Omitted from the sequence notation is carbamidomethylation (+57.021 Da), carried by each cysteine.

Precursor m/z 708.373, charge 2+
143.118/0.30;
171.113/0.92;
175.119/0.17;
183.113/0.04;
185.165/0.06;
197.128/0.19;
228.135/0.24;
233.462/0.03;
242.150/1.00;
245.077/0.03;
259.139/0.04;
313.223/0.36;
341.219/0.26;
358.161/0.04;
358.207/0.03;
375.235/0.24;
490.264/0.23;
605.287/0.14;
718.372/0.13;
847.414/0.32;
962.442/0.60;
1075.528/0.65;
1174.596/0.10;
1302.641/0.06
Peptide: IGAVIDELDDVTR (0.99)
Modified residues: none | Molecular formula: C60H102N16O23 | Theoretical neutral mass: 1414.7304 Da | Share of listed intensity explained: 94% | Bond coverage: 10 of 12 | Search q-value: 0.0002 | Measured neutral mass: 1414.731 Da | Order taken from the database: I1-G2, V11-T12
Annotated peaks: 242.150 b3, 171.113 b2, 1075.528 y9, 962.442 y8, 313.223 a4, 847.414 y7, 143.118 a2, 341.219 b4, 228.135 internal-GAV, 375.235 y3, 490.264 y4, 175.119 y1, 605.287 y5, 718.372 y6, 1174.596 y10, 259.139 y2-NH3, 358.161 internal-IDE, 358.207 y3-NH3, 245.077 internal-DE

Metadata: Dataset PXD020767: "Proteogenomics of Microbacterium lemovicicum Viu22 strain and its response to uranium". The sample is from Microbacterium sp. LEw-1055. Sample conditions: strain: Viu22. The protease here was trypsin. Instrument for these spectra: Q Exactive HF.